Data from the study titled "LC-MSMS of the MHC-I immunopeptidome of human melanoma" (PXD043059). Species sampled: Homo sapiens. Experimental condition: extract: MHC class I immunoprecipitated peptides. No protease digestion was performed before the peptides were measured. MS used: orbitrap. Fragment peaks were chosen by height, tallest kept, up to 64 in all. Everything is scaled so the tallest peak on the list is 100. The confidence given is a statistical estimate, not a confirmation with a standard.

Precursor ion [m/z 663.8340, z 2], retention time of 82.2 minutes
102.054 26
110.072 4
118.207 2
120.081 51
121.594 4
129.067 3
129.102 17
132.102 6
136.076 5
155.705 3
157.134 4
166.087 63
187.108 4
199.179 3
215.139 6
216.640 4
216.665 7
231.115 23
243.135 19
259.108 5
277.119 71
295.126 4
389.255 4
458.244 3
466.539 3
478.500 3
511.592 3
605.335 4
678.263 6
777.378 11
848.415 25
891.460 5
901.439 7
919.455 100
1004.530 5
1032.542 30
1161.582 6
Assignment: KLFTDGDAALEF
ID confidence: 99%
PTMs: none
Molecular formula: C61H91N13O20
Monoisotopic mass: 1325.6503 Da
Precursor error: +2.3 ppm
Intensity explained: 79%
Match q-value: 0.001
Protein match: Cytoplasmic 60S subunit biogenesis factor ZNF622 (ZNF622, Q969S3)
Location: 332-343
Organism: Homo sapiens
Fragment ions: 166.09 = y_1, 295.13 = y_2, 389.26 = b_3, 605.34 = b_5, 777.38 = b_7, 848.42 = b_8, 919.46 = b_9, 1032.54 = b_10, 1161.58 = b_11, 277.12 = y_2-H2O, 901.44 = b_9-H2O, 891.46 = a_9, 215.14 = internal LE-CO, 243.14 = internal LE, 102.05 = imm E, 120.08 = imm F